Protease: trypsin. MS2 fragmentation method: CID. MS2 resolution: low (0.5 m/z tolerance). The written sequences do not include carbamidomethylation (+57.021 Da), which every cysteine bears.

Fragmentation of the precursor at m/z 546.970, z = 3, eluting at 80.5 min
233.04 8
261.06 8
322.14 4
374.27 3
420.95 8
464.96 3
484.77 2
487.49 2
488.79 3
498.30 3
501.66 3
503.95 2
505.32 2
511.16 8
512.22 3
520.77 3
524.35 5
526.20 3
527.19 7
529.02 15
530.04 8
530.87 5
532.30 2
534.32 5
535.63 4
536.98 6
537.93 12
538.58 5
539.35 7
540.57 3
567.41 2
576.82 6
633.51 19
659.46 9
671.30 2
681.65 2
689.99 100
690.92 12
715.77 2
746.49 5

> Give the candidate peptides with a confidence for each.
FLLLRPDLFSDFR - 0.99

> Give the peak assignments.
{"y11++": 689.99, "y10++": 633.51, "b11++": 659.46, "b2": 261.06, "y9++": 576.82, "y4": 524.35, "y12++": 746.49, "b3": 374.27, "y5": 671.30, "b8++": 484.77}

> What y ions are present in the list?
y4, y5, y9, y10, y11 and y12.

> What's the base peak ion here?
Identity of m/z 689.99: y11++ - the last 11 residues (LLRPDLFSDFR), charge 2+.